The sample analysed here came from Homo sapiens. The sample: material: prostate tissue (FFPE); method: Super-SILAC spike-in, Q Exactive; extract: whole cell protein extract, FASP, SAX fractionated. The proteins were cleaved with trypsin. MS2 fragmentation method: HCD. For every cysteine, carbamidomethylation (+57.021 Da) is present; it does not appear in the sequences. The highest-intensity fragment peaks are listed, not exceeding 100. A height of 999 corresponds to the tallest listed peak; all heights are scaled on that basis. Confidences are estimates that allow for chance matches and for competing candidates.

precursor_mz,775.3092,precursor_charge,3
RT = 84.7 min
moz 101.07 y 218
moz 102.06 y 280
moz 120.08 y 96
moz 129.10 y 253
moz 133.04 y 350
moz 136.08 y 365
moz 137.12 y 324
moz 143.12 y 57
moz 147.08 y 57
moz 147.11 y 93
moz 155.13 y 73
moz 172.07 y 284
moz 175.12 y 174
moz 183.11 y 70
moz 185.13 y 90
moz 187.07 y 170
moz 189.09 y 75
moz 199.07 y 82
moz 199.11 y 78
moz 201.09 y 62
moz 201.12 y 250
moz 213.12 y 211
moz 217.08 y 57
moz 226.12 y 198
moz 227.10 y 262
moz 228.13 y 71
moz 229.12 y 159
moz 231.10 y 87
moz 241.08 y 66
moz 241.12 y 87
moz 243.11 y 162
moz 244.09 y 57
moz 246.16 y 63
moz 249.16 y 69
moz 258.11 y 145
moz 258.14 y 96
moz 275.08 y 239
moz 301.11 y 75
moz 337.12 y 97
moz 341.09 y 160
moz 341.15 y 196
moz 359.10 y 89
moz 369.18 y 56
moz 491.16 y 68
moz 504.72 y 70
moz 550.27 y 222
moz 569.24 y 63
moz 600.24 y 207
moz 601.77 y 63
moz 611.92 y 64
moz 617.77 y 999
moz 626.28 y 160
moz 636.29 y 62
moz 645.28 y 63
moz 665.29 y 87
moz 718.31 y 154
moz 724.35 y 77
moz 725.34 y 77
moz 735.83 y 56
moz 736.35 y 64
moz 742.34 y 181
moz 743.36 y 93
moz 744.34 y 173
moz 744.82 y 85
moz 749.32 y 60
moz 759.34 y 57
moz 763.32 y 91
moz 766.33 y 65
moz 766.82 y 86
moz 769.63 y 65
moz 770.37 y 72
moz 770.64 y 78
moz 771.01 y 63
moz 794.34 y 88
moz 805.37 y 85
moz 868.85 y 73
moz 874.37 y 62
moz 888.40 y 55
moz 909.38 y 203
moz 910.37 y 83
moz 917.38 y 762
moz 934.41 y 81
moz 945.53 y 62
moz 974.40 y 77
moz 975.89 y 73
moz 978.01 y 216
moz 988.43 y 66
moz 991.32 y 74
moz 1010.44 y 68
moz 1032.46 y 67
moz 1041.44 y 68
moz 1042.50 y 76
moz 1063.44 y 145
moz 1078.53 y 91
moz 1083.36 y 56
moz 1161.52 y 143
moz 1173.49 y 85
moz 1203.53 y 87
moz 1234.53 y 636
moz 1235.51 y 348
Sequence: ESCNPQDCVPEVDEN[Deamidated]CKDK, 99%
Mods: deamidation on N15 | Calculated mass: 2322.9039 Da | Error: +0.8 ppm | Explained intensity: 37% | From protein: Thrombospondin type-1 domain-containing protein 4 (THSD4, Q6ZMP0) | Observed mass: 2322.906 Da | Residues whose order the peaks leave open: E1-S2, Q6-C8, V12-D13, C16-D18
Fragment matches: {"imm Q": 101.07, "a1": 102.06, "y1-H2O": 129.10, "imm C(cam)": 133.04, "y1": 147.11, "a2": 189.09, "b2-H2O": 199.07, "b2": 217.08, "int(PQD)": 341.15, "b3-H2O": 359.10, "b4": 491.16, "y8^2": 504.72, "y4": 550.27, "y9^2": 569.24, "int(PQDCV)": 600.24, "y10^2": 617.77, "y5": 665.29, "p-NH3^3": 769.63, "y6": 794.34, "y14^2": 868.85, "y15^2": 917.38, "y16^2": 974.40, "b8": 991.32, "y10": 1234.53}